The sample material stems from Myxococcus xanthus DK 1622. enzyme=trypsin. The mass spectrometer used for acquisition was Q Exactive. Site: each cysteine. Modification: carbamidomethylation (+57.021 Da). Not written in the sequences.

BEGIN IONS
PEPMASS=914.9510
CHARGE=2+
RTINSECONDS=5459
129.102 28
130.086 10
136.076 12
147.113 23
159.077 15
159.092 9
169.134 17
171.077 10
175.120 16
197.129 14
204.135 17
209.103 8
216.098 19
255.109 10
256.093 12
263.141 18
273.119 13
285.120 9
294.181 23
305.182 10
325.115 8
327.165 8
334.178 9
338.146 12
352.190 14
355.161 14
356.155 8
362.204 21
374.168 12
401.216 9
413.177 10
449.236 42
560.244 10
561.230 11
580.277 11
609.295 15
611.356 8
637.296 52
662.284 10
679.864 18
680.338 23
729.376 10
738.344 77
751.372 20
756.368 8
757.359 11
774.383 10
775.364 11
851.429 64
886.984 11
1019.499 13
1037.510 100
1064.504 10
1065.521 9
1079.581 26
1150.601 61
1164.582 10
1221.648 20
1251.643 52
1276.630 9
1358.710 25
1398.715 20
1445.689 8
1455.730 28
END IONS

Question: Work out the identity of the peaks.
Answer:
| m/z | ion |
|---|---|
| 147.113 | y1 |
| 204.135 | y2 |
| 305.182 | y3 |
| 362.204 | y4 |
| 449.236 | y5 |
| 580.277 | y6 |
| 637.296 | y7 |
| 738.344 | y8 |
| 851.429 | y9 |
| 1037.510 | y10 |
| 1150.601 | y11 |
| 1251.643 | y12 |
| 1398.715 | y13 |
| 1455.730 | y14 |
| 159.077 | b2 |
| 273.119 | b3 |
| 374.168 | b4 |
| 129.102 | y1-H2O |
| 130.086 | y1-NH3 |
| 1019.499 | y10-H2O |
| 255.109 | b3-H2O |
| 256.093 | b3-NH3 |
| 356.155 | b4-H2O |
| 413.177 | b5-H2O |
| 560.244 | b6-H2O |
| 561.230 | b6-NH3 |
| 662.284 | b7-NH3 |
| 774.383 | b8-H2O |
| 775.364 | b8-NH3 |
| 216.098 | int. NT |
| 401.216 | int. TLW |
| 159.092 | imm. W |

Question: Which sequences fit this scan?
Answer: ASNTGFTLWLTGMSGTGK [confident]
Looks chimeric with: DGTVVHAAPEIEGFLFK (2+), giving y2 294.181, b6 609.295, y5 611.356, b7 680.338, b8 751.372, y9 1079.581, y11 1221.648, y12 1358.710